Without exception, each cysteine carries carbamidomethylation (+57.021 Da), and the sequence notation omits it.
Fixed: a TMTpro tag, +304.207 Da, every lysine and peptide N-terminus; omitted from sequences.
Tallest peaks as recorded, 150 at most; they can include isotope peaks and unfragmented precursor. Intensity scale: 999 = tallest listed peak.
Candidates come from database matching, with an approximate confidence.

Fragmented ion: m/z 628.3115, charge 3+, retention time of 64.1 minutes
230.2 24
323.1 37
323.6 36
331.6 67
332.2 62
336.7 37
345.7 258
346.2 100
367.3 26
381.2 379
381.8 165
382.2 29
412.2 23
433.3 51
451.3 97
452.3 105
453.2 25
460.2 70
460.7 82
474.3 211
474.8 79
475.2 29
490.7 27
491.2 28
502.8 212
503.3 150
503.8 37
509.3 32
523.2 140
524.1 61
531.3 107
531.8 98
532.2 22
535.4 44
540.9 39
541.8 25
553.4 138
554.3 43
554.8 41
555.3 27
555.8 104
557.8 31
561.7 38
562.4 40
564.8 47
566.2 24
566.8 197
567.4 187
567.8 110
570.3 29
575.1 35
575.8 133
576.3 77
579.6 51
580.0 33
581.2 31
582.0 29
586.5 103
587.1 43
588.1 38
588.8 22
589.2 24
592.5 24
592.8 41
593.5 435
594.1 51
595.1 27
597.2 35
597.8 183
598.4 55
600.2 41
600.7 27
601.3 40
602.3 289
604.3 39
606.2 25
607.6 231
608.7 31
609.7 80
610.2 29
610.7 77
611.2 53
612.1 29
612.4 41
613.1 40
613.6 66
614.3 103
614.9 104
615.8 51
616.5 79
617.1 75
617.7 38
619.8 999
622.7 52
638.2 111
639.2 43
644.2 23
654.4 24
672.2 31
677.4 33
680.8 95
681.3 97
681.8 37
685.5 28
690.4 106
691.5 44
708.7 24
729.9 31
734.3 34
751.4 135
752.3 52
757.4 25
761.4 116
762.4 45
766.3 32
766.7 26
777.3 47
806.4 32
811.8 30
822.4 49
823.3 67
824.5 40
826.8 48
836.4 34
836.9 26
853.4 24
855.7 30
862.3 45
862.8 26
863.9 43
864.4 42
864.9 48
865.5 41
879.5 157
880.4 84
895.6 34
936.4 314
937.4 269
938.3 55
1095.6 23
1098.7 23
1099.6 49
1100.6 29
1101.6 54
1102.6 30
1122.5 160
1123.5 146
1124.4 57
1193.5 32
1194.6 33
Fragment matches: y4 523.2, y5 638.2, y6 751.4, y7 822.4, y8 879.5, y9 936.4, y10 1122.5, y11 1193.5, b1 452.3, b2 553.4, b3 690.4, b3++ 345.7, b4 761.4, b4++ 381.2, b5++ 474.3, b6++ 502.8, b7++ 531.3, b8++ 566.8, b10++ 681.3, b1 13C 453.2, y4 13C 524.1, b2 13C 554.3, y5 13C 639.2, b3 13C 691.5, y6 13C 752.3, b4 13C 762.4, y8 13C 880.4
Match: FTHAWGGAIDTCSR
How sure: 99%
Elemental formula: C76[13C]7H124N22[15N]2O24S | Error: +0.5 ppm | Intensity explained: 29% | Protein's organism: Streptomyces formicae | Stretches of unproven order: T11-R14

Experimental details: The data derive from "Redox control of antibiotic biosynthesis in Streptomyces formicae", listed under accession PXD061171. The material is from Streptomyces formicae. Sample conditions: material: whole-cell biomass; medium: SFM agar; time: 5 days growth. Proteins were proteolysed with trypsin. Fragmentation was carried out by CID, with Orbitrap Eclipse as the instrument. MS2 resolution: low (0.5 m/z tolerance).